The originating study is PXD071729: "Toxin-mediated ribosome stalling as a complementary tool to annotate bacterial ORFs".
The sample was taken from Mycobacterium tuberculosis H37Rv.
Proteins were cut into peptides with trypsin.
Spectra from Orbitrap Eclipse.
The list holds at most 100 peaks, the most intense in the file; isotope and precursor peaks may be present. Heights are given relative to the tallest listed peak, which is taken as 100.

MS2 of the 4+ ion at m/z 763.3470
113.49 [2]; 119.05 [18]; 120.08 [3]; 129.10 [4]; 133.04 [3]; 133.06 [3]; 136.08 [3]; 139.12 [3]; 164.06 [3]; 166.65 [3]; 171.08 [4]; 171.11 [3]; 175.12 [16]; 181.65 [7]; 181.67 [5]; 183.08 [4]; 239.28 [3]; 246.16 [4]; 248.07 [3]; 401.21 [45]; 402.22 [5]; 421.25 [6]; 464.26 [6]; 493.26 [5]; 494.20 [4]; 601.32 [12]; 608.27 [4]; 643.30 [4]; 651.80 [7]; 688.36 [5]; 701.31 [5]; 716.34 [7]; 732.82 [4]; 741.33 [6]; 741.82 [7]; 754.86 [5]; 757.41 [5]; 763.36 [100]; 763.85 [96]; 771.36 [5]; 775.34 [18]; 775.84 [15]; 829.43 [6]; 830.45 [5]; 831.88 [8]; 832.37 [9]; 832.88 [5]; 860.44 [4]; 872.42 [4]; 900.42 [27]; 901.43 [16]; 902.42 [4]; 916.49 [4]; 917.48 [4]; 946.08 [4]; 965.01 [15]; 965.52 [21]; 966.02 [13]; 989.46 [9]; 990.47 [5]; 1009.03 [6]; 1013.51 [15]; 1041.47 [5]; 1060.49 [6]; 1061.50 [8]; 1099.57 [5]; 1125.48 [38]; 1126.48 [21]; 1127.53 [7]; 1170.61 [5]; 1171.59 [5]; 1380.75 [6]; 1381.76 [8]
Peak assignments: b8 (900.42); y13^2+ (775.34); b8 isotope (901.43); y1 (175.12); y13^2+ isotope (775.84); b9 (1013.51); y5 (601.32); y8 (989.46); y14^2+ (831.88); y11^2+ (651.80); b10 (1127.53); y6 (716.34); y4 (464.26); y9 (1060.49); y7 (829.43); b7 (771.36); y8 isotope (990.47); y2 (246.16); a8 (872.42); y11-NH3^2+ (643.30); y15^3+ (608.27); b2-NH3 (183.08); Imm-C(cam) (133.04); Imm-F (120.08)
Likeliest peptide: AQSNRVDEINTC(cam)ISC(cam)NQAC(cam)LDHAFAR
Conf.: 99%
Modified residues: carbamidomethylation on C12, carbamidomethylation on C15 and carbamidomethylation on C19
Calculated monoisotopic mass: 3049.3553 Da
Precursor mass error: +1.2 ppm
Backbone bonds with an ion: 16 of 25
Source protein: Probable NADPH dependent 2,4-dienoyl-CoA reductase FadH (2,4-dienoyl coenzyme A reductase) (4-enoyl-CoA reductase) (fadH, O50431)
Protein positions: 326-351
Species: Mycobacterium tuberculosis
Measured neutral mass: 3049.359 Da
Order not fixed by the main ion series: A1-D7, S14-C15, N16-Q17, A23-F24